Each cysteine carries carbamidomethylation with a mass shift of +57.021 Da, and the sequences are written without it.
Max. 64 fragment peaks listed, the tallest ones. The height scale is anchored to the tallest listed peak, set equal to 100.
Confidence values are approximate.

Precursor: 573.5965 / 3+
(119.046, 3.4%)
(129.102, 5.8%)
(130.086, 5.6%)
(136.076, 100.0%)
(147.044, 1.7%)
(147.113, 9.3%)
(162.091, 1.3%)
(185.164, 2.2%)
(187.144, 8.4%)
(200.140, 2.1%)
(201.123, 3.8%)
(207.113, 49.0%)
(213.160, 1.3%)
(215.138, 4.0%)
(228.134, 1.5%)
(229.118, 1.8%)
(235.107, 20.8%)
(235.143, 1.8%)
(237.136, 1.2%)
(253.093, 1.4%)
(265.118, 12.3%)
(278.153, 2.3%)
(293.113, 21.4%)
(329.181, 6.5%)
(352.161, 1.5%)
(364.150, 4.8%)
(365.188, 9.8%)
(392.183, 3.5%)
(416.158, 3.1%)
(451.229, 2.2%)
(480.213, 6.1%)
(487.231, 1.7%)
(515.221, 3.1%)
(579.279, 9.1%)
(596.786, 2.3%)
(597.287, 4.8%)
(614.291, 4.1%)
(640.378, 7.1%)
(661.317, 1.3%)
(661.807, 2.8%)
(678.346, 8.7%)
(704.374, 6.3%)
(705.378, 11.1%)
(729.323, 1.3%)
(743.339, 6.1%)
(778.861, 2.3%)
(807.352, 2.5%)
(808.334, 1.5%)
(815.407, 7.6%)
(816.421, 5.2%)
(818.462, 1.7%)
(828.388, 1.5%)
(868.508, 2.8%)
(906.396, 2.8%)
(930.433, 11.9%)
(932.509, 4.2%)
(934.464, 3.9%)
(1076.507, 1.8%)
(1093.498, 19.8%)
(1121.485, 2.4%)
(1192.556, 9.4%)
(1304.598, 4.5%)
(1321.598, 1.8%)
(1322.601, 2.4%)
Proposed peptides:
1. YAYEVYDHVVDSMK (99%)
Mods: none | Molecular formula: C78H111N17O25S | Monoisotopic mass: 1717.7658 Da | Mass error: +1.1 ppm | Matched intensity: 74% | Source protein: Uncharacterized protein (SMACR_07760, A0A8S8ZPT6) | Residues: 434-447 | Measured neutral mass: 1717.768 Da
Explained peaks:
129.102	y1-H2O
130.086	y1-NH3
136.076	imm(Y)
147.113	y1
201.123	int(EV-CO)
207.113	a2
229.118	int(EV)
235.107	b2
237.136	int(HV)
253.093	int(DH)
265.118	int(YE-CO)
278.153	y2
293.113	int(YE)
352.161	int(DHV)
364.150	int(AYE)
365.188	y3
392.183	int(YEV)
416.158	int(YDH)
451.229	int(DHVV)
480.213	y4
515.221	int(VYDH)
579.279	y5
596.786	y10++
678.346	y6
815.407	y7
930.433	y8
1093.498	y9
1192.556	y10
1321.598	y11
1322.601	y11 isotope

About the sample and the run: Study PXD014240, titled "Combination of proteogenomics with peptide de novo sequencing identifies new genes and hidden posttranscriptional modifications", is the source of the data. The material is from Sordaria macrospora. Sample conditions: strain: R19027 (wild type); genotype: wild type; genome: PRJNA391581; material: mycelium; time: 7 days; medium: BMM liquid medium; method: trypsin digestion, pH 8. enzyme=trypsin.